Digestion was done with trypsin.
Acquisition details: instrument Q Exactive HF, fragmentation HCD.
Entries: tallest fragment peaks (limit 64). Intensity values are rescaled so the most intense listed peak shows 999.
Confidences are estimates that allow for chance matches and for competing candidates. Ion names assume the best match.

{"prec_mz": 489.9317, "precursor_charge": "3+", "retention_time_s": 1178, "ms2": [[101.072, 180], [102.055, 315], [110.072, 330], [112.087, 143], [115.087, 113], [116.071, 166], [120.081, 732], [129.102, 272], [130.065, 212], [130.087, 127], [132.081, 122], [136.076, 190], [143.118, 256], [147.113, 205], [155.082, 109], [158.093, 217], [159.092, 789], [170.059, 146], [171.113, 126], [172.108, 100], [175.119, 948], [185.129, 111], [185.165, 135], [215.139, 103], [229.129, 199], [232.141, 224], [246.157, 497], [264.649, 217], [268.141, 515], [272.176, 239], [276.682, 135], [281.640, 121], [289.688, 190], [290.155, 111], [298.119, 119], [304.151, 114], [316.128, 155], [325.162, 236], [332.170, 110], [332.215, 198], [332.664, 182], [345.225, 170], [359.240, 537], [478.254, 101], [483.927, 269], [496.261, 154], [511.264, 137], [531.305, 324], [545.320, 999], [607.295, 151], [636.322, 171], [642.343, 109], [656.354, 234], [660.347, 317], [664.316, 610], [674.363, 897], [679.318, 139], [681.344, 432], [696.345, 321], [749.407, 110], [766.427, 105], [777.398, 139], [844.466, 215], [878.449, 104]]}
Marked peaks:
- 101.072: Imm-Q
- 102.055: Imm-E
- 112.087: Imm-R-17
- 143.118: internal GL-28
- 155.082: internal PG
- 158.093: a1
- 159.092: Imm-W
- 171.113: internal GL
- 175.119: y1
- 185.129: internal IA
- 229.129: y2-17
- 246.157: y2
- 264.649: y4-17(2+)
- 298.119: internal EW-18
- 304.151: b5-17(2+)
- 316.128: internal EW
- 325.162: b2-17
- 332.170: b6-18(2+)
- 332.664: b6-17(2+)
- 359.240: y3
- 478.254: b4-18
- 483.927: p-18(3+)
- 496.261: b4
- 545.320: y4
- 607.295: b5-17
- 656.354: y5-18
- 664.316: b6-17
- 674.363: y5
- 681.344: b6
- 777.398: b7-17
- 844.466: y7
Interpretation: (+57.02)-QRPGQGLEWIAR (likely, 65%) or something else (long shot, 35%)
Neutral mass: 1466.773 Da